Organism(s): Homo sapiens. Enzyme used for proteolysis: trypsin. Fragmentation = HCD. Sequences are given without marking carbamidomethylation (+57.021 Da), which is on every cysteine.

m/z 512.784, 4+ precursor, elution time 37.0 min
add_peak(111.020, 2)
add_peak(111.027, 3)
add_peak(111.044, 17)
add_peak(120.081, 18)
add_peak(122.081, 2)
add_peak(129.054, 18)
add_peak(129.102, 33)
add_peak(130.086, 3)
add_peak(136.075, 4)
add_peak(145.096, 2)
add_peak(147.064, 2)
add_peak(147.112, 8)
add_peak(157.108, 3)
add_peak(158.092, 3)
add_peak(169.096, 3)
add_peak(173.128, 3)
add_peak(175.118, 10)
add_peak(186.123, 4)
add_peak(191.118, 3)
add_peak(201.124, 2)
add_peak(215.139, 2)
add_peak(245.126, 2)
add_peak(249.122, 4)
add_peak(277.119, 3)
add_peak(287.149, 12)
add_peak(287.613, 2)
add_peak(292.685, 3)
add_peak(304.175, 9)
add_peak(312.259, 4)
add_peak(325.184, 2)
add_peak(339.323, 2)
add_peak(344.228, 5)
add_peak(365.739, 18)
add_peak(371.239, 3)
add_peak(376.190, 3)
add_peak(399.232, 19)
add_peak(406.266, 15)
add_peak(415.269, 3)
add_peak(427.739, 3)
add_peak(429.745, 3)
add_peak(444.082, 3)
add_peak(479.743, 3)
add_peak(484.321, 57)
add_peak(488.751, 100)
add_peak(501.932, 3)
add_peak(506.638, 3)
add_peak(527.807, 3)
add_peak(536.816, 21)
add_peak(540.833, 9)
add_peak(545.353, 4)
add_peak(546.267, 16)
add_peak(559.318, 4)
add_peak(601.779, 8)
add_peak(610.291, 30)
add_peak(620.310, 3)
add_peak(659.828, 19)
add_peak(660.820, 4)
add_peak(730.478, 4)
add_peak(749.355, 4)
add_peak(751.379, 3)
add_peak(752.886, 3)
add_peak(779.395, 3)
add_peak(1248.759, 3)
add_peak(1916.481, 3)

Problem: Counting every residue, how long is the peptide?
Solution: Peptide length = 17 residues.

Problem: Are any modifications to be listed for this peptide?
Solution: No, nothing to report.

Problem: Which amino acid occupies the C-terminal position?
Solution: Arginine (R).

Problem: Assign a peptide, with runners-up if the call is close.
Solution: FRIKGKVQDAREMLNSR, secure, 99%

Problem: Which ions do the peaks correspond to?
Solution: y1 = 175.118, y3 = 376.190, y5 = 620.310, y6 = 749.355, y8^2 = 488.751, y9^2 = 546.267, y10^2 = 610.291, y11^2 = 659.828, y13^3 = 501.932, b2 = 304.175, b4 = 545.353, b6 = 730.478, b6^2 = 365.739, b7^2 = 415.269, b9^2 = 536.816, y1-H2O = 157.108, y1-NH3 = 158.092, y2-NH3 = 245.126, y8-H2O^2 = 479.743, y10-NH3^2 = 601.779, b2-NH3 = 287.149, b5-H2O^2 = 292.685, b7-H2O^2 = 406.266, b9-H2O^2 = 527.807, internal KG = 186.123, imm(F) = 120.081

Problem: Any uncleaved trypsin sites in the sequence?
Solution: The missed-cleavage count is 4, with no cut after R2, K4, K6 and R11.

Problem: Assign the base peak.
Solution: The peak at m/z 488.751 is assigned to y8^2, which represents the last 8 residues (AREMLNSR), charge 2+.